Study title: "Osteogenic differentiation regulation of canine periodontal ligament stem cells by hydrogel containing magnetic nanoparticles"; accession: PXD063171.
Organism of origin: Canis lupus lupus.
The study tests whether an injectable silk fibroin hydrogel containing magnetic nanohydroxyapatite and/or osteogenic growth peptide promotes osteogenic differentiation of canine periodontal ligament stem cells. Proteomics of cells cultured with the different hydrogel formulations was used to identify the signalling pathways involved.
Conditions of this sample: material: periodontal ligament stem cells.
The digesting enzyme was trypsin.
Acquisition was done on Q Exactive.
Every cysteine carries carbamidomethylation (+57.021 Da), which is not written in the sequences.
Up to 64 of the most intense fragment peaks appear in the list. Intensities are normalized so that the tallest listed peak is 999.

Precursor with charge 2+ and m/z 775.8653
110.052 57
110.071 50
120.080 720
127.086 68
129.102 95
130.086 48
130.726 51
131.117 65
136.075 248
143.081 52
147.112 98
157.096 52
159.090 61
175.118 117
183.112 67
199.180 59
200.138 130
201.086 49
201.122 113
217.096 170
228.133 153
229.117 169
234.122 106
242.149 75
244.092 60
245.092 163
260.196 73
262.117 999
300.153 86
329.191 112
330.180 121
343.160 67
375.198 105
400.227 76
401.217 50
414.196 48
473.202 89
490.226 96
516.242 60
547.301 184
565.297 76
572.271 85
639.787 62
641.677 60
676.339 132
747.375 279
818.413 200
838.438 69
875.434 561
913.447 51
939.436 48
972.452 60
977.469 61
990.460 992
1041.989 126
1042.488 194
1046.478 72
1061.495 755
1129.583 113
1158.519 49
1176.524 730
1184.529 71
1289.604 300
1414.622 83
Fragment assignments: 175.118: y1 +R, 329.191: y3 +GP, 400.227: y4 +A, 547.301: y5 +F, 676.339: y6 +E, 747.375: y7 +A, 818.413: y8 +A, 875.434: y9 +G, 990.460: y10 +D, 1061.495: y11 +A, 1176.524: y12 +D, 1289.604: y13 +L, 262.117: b2 +FN, 375.198: b3 +L, 490.226: b4 +D, 972.452: y10-H2O, 1158.519: y12-H2O, 245.092: b2-NH3, 473.202: b4-NH3, 234.122: a2, 143.081: internal-AA, 200.138: internal-NL-CO, 201.086: internal-AE, 201.122: internal-LD-CO, 228.133: internal-NL, 229.117: internal-LD, 244.092: internal-ADG, 300.153: internal-LDA, 343.160: internal-NLD, 414.196: internal-NLDA, 120.080: F immonium
Plausible peptides:
  FNLDADGAAEFAGPR, 99%
Modified residues: none; Elemental formula: C68H99N19O23; Calculated mass: 1549.7161 Da; Bonds covered: 12 of 14; Observed mass: 1549.716 Da; Peptide ends: one end was not made by the enzyme; Order taken from the database: F1-N2, G13-P14